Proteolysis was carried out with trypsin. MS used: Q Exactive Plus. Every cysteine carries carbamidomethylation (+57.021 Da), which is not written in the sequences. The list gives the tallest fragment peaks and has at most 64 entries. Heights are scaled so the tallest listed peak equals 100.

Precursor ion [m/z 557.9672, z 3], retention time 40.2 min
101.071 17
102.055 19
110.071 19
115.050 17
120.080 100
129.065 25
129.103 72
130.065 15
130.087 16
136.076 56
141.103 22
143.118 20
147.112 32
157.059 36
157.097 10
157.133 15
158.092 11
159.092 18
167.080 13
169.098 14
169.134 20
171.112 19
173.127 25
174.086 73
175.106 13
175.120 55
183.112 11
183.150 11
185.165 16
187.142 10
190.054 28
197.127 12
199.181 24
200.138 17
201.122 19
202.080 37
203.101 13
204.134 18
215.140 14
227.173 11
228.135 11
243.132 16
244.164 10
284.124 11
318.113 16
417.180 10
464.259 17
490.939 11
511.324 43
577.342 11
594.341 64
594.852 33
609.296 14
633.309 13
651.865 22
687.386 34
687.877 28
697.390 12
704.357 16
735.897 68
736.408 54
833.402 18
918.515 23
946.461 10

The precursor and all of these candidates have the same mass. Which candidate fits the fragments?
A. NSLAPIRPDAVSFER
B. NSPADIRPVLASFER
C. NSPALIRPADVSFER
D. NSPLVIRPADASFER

Best fit: B

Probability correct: 99%
Annotated peaks:
| m/z | ion |
|---|---|
| 175.120 | y1 |
| 609.296 | y5 |
| 918.515 | y8 |
| 594.341 | y10^2 |
| 651.865 | y11^2 |
| 687.386 | y12^2 |
| 735.897 | y13^2 |
| 490.939 | y13^3 |
| 202.080 | b2 |
| 158.092 | y1-NH3 |
| 174.086 | a2 |
| 284.124 | internal PAD |
| 102.055 | imm E |
| 120.080 | imm F |